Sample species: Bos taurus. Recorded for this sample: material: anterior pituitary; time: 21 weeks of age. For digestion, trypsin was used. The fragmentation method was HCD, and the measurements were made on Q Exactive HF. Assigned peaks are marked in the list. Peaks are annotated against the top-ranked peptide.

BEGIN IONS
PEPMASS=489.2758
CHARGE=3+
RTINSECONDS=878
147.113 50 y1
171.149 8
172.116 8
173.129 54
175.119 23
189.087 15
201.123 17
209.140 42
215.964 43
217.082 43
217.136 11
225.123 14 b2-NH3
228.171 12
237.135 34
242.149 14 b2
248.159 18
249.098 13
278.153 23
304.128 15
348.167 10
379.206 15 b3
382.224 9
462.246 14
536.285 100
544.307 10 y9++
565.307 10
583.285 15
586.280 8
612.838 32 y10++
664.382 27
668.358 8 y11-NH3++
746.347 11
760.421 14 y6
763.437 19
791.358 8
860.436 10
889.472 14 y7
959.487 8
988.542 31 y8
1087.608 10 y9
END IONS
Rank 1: IQHVVETVRQEK
Conf.: 99%
Monoisotopic mass: 1464.8049 Da | Error: +0.5 ppm | Bond coverage: 6 of 11 | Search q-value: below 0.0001 | Precursor neutral mass: 1464.806 Da | Stretches of unproven order: I1-Q2, T7-E11